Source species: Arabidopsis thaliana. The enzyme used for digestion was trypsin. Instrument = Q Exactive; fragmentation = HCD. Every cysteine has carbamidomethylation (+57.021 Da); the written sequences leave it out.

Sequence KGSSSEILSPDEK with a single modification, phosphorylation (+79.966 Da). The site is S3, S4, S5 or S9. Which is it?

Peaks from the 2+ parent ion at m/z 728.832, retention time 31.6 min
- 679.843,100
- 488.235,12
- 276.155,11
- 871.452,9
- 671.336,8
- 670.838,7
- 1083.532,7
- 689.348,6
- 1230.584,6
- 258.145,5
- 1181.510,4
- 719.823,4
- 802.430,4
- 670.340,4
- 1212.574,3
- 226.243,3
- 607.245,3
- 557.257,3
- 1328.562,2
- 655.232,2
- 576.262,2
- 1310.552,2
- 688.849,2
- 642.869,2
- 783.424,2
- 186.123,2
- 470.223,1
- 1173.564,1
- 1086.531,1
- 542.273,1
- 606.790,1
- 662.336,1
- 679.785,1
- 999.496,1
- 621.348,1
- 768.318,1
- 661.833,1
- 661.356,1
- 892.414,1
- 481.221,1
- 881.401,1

Modified at S9: KGSSSEILS[Phospho]PDEK. Fits S9, not S5: y5 at 655.232, b7 at 689.348 and b8 at 802.430. Ion(s) y5 at 655.232, b7 at 689.348 and b8 at 802.430: match for S9, no match for S4. Checked against y5 at 655.232, b7 at 689.348 and b8 at 802.430: S9 fits, no fit for S3.

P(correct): 99%
Marked peaks: 186.123 -> b2 | 258.145 -> y2-H2O | 276.155 -> y2 | 470.223 -> y4-H2O | 488.235 -> y4 | 542.273 -> b11-H3PO4^2 | 557.257 -> y5-H3PO4 | 576.262 -> b6 | 606.790 -> b12-H3PO4^2 | 655.232 -> y5 | 661.356 -> a7 | 670.340 -> y6-H3PO4 | 671.336 -> b7-H2O | 679.843 -> precursor-H3PO4^2 | 689.348 -> b7 | 719.823 -> precursor-H2O^2 | 768.318 -> y6 | 783.424 -> y7-H3PO4 | 802.430 -> b8 | 871.452 -> b9-H3PO4 | 881.401 -> y7 | 999.496 -> y9-H3PO4 | 1083.532 -> b11-H3PO4 | 1086.531 -> y10-H3PO4 | 1173.564 -> y11-H3PO4 | 1181.510 -> b11 | 1212.574 -> b12-H3PO4 | 1230.584 -> y12-H3PO4 | 1310.552 -> b12 | 1328.562 -> y12